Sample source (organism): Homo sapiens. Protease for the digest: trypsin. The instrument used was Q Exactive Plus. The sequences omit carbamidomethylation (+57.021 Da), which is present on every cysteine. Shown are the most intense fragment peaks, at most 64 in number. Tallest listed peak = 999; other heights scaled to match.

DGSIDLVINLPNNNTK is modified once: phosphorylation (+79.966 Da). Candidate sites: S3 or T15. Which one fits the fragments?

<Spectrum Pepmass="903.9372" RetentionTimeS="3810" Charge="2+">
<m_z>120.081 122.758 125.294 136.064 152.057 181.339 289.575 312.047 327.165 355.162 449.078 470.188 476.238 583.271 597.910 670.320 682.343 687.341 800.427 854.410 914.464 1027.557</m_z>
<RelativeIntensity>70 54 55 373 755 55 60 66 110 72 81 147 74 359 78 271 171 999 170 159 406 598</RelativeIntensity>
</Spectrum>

Result: site S3, DGS(+79.97)IDLVINLPNNNTK. The observation of y6 at 687.341, y8 at 914.464 and y9 at 1027.557 is consistent with S3 and inconsistent with T15.

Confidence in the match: high, 99%
Interpreted peaks:
- y6, 687.341
- y9, 1027.557
- y8, 914.464
- b6-H3PO4, 583.271
- y6-NH3, 670.320
- b7-H3PO4, 682.343
- y7, 800.427
- b5-H3PO4, 470.188
- y4, 476.238
- b4-H3PO4, 355.162